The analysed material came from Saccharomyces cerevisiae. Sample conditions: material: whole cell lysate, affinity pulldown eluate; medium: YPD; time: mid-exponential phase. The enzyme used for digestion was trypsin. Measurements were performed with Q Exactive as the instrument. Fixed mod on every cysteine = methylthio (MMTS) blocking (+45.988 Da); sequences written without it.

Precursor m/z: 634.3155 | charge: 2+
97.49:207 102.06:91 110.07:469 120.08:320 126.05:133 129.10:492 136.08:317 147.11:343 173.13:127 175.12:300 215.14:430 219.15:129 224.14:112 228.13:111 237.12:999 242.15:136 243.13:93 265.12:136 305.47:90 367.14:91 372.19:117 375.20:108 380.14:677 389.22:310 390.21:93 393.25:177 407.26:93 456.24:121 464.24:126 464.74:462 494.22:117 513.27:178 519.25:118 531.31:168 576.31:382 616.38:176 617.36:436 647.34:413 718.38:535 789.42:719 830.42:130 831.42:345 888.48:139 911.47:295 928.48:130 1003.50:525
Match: TYDVAAASVTNR, 0.99
Mods: none | Theoretical neutral mass: 1266.6204 Da | Explained intensity: 45% | Bond coverage: 8 of 11 | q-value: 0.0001 | Neutral mass: 1266.616 Da | Order not fixed by the main ion series: T1-Y2, S8-V9, T10-N11
Marked peaks: {"y1": 175.12, "y3": 390.21, "y5": 576.31, "y6": 647.34, "y7": 718.38, "y8": 789.42, "y9": 888.48, "y10": 1003.50, "b2": 265.12, "b3": 380.14, "y3-H2O": 372.19, "a2": 237.12, "VAA internal": 242.15, "Y immonium": 136.08}